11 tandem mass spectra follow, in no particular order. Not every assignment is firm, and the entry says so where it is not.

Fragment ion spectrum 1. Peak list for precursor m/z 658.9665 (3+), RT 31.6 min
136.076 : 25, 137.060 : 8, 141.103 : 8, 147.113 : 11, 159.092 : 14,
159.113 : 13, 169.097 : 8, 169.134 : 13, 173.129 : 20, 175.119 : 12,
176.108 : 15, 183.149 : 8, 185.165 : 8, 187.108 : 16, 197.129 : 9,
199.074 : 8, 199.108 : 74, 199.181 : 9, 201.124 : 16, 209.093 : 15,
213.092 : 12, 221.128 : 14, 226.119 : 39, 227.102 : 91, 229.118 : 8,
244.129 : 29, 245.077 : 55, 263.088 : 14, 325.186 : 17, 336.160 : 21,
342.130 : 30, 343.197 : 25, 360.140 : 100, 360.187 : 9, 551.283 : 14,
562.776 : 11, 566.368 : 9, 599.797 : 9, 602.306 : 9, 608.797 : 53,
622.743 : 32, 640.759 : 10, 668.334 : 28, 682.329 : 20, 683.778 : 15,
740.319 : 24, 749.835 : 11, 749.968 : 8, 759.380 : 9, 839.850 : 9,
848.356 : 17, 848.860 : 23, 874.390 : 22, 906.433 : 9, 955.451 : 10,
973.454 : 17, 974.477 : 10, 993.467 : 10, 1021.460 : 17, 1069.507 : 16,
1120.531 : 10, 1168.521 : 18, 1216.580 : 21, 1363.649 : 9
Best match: DLM[Oxidation]AYFDENLNRNWR selected as M+2
Est. probability: 55%
Other possibilities: other 45%
Assigned peaks:
mz,ion
136.076,Y immonium
159.092,W immonium
175.119,y1
201.124,a2
229.118,b2
551.283,y8 2+
608.797,y9 2+
682.329,y10 2+
749.835,b12 2+
1216.580,y9
1363.649,y10

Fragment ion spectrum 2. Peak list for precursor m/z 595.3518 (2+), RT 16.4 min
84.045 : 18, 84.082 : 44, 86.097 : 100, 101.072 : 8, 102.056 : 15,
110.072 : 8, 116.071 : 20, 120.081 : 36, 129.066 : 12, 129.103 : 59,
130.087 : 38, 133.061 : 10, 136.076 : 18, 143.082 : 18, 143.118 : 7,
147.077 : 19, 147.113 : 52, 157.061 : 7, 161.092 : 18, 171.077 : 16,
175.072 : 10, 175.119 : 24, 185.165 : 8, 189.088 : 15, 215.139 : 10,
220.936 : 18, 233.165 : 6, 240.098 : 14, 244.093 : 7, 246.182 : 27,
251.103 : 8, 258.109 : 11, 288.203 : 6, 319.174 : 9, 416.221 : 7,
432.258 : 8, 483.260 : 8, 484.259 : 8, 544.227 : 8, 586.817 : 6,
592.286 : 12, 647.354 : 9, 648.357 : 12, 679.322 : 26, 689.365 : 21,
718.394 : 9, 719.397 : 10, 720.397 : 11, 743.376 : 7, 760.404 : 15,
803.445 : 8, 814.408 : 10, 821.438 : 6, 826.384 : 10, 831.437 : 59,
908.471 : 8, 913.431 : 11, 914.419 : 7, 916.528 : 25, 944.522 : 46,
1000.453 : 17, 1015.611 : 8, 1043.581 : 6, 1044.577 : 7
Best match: ITKC[Propionamide]SNILVK
Est. probability: 35%
Other possibilities: other 65%
Assigned peaks:
mz,ion
84.082,K-NH3 immonium
86.097,L/I immonium
129.103,y1-H2O
130.087,y1-NH3
147.113,y1
215.139,b2
246.182,y2
416.221,b7 2+
803.445,a7
814.408,b7-NH3
831.437,b7
916.528,a8
944.522,b8
1043.581,b9
1044.577,b9 M+1

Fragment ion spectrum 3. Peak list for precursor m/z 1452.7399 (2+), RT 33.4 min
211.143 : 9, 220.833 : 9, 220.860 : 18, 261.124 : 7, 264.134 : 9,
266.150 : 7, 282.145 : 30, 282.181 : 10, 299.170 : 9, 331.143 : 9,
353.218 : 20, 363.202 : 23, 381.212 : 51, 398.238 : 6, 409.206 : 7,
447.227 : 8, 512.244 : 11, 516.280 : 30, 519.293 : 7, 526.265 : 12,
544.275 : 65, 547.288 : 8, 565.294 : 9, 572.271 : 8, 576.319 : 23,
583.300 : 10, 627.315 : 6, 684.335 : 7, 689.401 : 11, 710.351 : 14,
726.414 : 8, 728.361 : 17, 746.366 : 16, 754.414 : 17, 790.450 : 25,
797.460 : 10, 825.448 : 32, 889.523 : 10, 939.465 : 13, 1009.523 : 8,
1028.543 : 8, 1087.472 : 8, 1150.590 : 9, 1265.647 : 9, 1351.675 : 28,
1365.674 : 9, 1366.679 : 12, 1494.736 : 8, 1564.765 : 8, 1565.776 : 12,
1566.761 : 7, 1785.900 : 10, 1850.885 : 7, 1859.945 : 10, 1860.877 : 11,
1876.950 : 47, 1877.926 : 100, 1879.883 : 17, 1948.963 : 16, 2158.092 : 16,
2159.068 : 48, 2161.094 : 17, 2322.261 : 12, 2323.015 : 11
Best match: TTPPSVYPLAPGSAAQTNS[Formyl]M[Oxidation]VTLGC[Carbamidomethyl]LVK
Est. probability: 75%
Other possibilities: TTPPSVYPLAPGSAAQT[Formyl]NSM[Oxidation]VTLGC[Carbamidomethyl]LVK 10%
Same sequence; the site is what is uncertain.
Assigned peaks (first sequence):
mz,ion
211.143,int PL
261.124,int YP
282.145,b3-H2O
282.181,int PLA
331.143,int LGC[Carbamidomethyl]
381.212,int PPSV
447.227,int PSVY
519.293,y4
544.275,int PPSVY
565.294,b6-H2O
576.319,y5
583.300,b6
689.401,y6
728.361,b7-H2O
746.366,b7
790.450,y7
889.523,y8
939.465,y18 2+
1009.523,b10-H2O
1265.647,y11
1351.675,y26 2+
1366.679,y12
1494.736,y13
1565.776,y14
1850.885,b19-H2O
1860.877,y18-NH3
1877.926,y18
1948.963,y19
2159.068,y21

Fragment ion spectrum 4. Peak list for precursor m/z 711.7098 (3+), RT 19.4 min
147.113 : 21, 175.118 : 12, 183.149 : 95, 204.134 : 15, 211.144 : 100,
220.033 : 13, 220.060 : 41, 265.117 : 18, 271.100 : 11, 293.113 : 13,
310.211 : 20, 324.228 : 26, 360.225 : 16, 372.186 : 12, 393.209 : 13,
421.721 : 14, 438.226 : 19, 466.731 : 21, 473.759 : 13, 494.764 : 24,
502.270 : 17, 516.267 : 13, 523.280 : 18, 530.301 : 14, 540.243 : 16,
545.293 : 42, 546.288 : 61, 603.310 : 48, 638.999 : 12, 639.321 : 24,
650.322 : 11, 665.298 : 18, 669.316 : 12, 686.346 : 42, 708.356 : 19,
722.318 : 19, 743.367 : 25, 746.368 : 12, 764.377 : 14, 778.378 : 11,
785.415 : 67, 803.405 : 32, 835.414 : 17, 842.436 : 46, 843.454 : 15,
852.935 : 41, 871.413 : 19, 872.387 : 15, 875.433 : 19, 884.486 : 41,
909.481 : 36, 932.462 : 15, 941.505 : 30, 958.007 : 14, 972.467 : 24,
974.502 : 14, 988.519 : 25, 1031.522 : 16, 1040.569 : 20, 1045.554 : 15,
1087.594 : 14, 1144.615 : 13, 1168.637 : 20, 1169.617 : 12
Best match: QVAFINDSIVGVLLDTDNLS
Est. probability: 35%
Other possibilities: other 65%
Assigned peaks:
mz,ion
875.433,b8
988.519,b9
1087.594,b10
1144.615,b11

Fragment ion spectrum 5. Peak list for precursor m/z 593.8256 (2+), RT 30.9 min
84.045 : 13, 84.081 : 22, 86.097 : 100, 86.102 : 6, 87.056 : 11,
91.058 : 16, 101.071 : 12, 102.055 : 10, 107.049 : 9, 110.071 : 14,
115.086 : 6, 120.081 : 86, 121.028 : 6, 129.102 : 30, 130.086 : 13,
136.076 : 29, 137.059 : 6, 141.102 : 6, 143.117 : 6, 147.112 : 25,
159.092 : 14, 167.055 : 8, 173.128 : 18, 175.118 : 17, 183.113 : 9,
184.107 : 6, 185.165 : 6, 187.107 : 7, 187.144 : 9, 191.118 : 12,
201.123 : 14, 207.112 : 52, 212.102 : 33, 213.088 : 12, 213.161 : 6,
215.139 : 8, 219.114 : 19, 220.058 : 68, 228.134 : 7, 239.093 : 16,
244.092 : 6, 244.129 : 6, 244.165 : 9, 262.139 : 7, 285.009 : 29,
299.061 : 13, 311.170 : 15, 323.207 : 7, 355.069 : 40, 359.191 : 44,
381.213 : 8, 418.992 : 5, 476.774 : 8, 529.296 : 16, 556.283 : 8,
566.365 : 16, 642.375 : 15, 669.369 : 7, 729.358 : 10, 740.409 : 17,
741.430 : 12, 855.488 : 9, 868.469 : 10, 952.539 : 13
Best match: SFPNVLGLPDK
Est. probability: 99%
Other possibilities: none in contention
Assigned peaks:
mz,ion
84.081,K-NH3 immonium
86.097,L/I immonium
87.056,N immonium
120.081,F immonium
129.102,y1-H2O
130.086,y1-NH3
147.112,y1
207.112,a2
244.129,y2-H2O
262.139,y2
311.170,int PNV
359.191,y3
476.774,y9 2+
529.296,y5
642.375,y6
855.488,y8
952.539,y9

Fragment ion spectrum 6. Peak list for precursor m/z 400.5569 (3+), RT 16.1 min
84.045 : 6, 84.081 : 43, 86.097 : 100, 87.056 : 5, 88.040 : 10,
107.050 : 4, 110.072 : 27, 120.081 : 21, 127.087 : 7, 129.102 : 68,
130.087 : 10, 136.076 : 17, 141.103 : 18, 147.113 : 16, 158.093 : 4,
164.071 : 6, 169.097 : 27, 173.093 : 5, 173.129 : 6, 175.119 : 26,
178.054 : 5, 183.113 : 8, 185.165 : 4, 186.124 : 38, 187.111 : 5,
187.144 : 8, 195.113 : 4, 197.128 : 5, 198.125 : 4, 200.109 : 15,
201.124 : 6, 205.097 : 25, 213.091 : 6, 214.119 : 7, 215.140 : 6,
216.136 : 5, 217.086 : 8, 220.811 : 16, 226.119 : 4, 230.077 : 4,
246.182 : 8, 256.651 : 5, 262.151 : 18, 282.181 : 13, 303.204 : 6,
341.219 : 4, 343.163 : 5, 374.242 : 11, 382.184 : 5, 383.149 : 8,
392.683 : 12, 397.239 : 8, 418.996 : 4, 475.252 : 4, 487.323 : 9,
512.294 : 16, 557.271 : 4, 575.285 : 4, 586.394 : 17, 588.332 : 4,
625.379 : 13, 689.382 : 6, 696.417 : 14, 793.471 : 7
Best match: YS[Formyl]KPALLHSR
Est. probability: 55%
Other possibilities: [Formyl]-YSKPALLHSR 30%; other 15%
Same sequence; the site is what is uncertain.
Assigned peaks (first sequence):
mz,ion
84.081,K-NH3 immonium
86.097,L/I immonium
110.072,H immonium
136.076,Y immonium
158.093,y1-NH3
175.119,y1
200.109,y3 2+
256.651,y4 2+
262.151,y2
282.181,int PAL
382.184,y3-NH3
397.239,y7 2+
512.294,y4
557.271,b5-H2O
575.285,b5
625.379,y5
696.417,y6
793.471,y7

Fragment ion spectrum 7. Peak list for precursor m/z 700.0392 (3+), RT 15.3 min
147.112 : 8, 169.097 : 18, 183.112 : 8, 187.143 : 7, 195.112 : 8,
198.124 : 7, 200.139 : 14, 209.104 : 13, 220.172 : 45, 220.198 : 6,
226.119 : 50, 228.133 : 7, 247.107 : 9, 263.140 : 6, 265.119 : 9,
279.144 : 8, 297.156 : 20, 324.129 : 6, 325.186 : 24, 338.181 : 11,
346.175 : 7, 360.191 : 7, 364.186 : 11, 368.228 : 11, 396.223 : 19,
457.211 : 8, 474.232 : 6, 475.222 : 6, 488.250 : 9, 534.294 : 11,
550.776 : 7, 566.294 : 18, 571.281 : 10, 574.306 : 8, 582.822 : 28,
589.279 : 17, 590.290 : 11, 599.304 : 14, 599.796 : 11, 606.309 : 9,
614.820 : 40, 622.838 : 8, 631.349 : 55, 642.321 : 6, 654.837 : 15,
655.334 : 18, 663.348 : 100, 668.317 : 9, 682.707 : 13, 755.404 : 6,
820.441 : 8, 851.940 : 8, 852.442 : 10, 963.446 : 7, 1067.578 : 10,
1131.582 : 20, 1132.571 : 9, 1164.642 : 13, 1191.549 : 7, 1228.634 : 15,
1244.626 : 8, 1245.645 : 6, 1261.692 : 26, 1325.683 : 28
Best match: APQVYTIPPPKE[Carbamidomethyl]QMAKDK
Est. probability: 15%
Other possibilities: APQVYTIPPPKEQMAKD[Carbamidomethyl]K 10%; APQVYTIPPPKEQM[Carbamidomethyl]AKDK 10%; other 65%
Same sequence; the site is what is uncertain.
Assigned peaks (first sequence):
mz,ion
147.112,y1
169.097,b2
279.144,b3-H2O
297.156,b3
325.186,int PQV
346.175,int VYT-H2O
364.186,int VYT
368.228,a4
396.223,b4
488.250,int PQVY
566.294,y9 2+
574.306,y5-H2O
606.309,y10-NH3 2+
614.820,y10 2+
642.321,b6-H2O
654.837,y11-NH3 2+
655.334,y11-NH3 2+ M+1
663.348,y11 2+
755.404,b7-H2O
851.940,y14 2+
852.442,y14 2+ M+1
1131.582,y9
1228.634,y10
1325.683,y11

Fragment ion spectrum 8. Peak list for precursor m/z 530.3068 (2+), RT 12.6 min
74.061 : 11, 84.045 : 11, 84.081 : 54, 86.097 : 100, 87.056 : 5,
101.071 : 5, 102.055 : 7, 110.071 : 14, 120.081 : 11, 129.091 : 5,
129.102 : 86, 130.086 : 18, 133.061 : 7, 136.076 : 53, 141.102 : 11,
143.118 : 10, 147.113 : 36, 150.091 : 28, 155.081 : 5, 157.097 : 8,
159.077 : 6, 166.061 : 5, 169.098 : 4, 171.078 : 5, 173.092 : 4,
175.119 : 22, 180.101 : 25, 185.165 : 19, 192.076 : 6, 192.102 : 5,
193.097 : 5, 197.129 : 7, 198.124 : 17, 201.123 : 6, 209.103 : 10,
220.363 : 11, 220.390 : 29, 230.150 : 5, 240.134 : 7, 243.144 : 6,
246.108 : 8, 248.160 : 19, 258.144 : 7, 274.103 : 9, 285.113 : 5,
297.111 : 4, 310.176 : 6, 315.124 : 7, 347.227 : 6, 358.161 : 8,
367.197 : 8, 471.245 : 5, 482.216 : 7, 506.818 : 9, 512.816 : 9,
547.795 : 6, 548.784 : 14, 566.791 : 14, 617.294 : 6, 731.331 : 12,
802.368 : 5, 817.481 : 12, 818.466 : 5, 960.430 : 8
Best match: [Carbamidomethyl]-GKEDLLVTK
Est. probability: 25%
Other possibilities: GKED[Carbamidomethyl]LLVTK 10%; GKE[Carbamidomethyl]DLLVTK 10%; GK[Carbamidomethyl]EDLLVTK 5%; other 50%
Same sequence; the site is what is uncertain.
Assigned peaks (first sequence):
mz,ion
74.061,T immonium
84.045,E-H2O immonium
84.081,K-NH3 immonium
86.097,L/I immonium
87.056,a1
102.055,E immonium
129.102,y1-H2O
130.086,y1-NH3
147.113,y1
230.150,y2-H2O
243.144,b2
248.160,y2
347.227,y3
358.161,int EDL
471.245,int EDLL

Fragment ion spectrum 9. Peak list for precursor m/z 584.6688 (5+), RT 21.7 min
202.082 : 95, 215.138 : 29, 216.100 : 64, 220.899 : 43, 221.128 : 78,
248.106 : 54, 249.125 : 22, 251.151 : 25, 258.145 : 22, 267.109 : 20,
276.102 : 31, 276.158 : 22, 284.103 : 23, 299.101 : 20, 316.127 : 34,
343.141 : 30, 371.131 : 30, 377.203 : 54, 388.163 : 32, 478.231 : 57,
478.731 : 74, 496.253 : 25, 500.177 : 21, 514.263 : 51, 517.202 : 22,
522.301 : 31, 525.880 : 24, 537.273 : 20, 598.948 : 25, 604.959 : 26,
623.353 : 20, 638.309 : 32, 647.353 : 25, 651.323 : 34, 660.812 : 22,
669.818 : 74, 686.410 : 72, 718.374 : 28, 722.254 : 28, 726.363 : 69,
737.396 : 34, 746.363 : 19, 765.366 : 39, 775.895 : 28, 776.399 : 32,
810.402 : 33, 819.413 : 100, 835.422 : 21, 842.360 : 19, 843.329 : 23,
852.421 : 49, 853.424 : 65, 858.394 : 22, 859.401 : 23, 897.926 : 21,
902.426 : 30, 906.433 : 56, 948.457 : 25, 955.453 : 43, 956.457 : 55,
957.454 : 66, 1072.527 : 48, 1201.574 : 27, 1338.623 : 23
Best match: NWVERNSYSC[Carbamidomethyl]SVVHEGLHNHHTT[Formyl]K
Est. probability: 30%
Other possibilities: NWVERNSYSC[Carbamidomethyl]SVVHEGLHNHHT[Formyl]TK 10%; other 60%
Same sequence; the site is what is uncertain.
Assigned peaks (first sequence):
mz,ion
249.125,y4-NH3 2+
258.145,y2-H2O
276.158,y2
284.103,b2-NH3
377.203,y3
496.253,y4-H2O
514.263,y4
651.323,y5
660.812,y11-H2O 2+
669.818,y11 2+
765.366,y6
902.426,y7
1072.527,y9
1201.574,y10
1338.623,y11

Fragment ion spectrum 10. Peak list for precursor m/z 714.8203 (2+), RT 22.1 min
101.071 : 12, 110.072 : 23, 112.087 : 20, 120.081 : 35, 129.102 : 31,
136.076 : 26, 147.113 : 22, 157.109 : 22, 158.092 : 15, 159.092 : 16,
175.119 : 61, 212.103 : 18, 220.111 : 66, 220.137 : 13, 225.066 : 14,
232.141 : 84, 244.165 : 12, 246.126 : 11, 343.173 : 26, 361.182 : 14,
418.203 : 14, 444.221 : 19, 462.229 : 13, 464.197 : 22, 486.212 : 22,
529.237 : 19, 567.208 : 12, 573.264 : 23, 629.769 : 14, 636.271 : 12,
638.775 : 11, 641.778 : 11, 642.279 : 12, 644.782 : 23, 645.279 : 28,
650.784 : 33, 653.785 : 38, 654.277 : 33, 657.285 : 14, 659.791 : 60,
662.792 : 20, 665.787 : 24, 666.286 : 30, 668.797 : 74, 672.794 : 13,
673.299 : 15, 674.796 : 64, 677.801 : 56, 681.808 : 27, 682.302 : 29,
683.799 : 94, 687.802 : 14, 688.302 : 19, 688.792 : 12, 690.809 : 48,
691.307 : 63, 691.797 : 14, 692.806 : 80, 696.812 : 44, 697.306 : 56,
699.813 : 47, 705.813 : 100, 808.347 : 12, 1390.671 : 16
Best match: QSLEASLAETEGR and a potassium ion in place of a proton (+37.956 Da), position not fixed by the fragments
Est. probability: 90%
Other possibilities: none in contention
Assigned peaks:
mz,ion
101.071,a1
112.087,R-NH3 immonium
157.109,y1-H2O
158.092,y1-NH3
175.119,y1
232.141,y2
343.173,y3-H2O
361.182,y3
444.221,y4-H2O
462.229,y4
567.208,b5
573.264,y5-H2O
641.778,y12-H2O 2+
642.279,y12-NH3 2+
645.279,y6-NH3
650.784,y12 2+
705.813,precursor-H2O 2+

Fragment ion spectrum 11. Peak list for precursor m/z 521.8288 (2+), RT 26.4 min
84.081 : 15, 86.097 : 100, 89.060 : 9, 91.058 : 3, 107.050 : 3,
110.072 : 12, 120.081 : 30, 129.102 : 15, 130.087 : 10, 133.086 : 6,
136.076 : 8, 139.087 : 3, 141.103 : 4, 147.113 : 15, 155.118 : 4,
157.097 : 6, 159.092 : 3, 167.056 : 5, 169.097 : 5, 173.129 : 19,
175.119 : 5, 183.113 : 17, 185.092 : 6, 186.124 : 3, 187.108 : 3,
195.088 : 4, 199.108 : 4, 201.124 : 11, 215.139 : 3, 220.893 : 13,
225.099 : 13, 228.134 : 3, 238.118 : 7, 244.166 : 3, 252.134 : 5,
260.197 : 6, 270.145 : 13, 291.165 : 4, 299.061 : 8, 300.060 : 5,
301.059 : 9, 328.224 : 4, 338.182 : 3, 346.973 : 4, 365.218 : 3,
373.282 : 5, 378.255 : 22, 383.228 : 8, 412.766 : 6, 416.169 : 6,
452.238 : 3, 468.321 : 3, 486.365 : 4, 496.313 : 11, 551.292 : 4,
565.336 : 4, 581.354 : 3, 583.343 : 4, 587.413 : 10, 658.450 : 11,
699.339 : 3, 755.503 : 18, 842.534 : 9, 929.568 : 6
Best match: K[Formyl]SVVDIIIK
Est. probability: 35%
Other possibilities: [Formyl]-KSVVDIIIK 15%; other 50%
Same sequence; the site is what is uncertain.
Assigned peaks (first sequence):
mz,ion
84.081,K-NH3 immonium
86.097,L/I immonium
129.102,a1
130.087,y1-NH3
147.113,y1
260.197,y2
270.145,b5-H2O 2+
373.282,y3
383.228,b7-H2O 2+
486.365,y4

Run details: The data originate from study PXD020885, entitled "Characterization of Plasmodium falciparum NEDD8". Sample: Saccharomyces cerevisiae. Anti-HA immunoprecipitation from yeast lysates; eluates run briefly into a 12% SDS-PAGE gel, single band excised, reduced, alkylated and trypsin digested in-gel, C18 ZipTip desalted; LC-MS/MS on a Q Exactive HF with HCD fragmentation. Experimental condition: strain: BY4741; material: anti-HA immunoprecipitate of cell lysate; genotype: rub1 deletion expressing HA-tagged P. falciparum NEDD8; treatment: anti-HA immunoprecipitation; medium: YPD; extract: in-gel tryptic digest. The peptides come from proteins digested with trypsin. For these measurements the instrument was Q Exactive HF and fragmentation was done by HCD.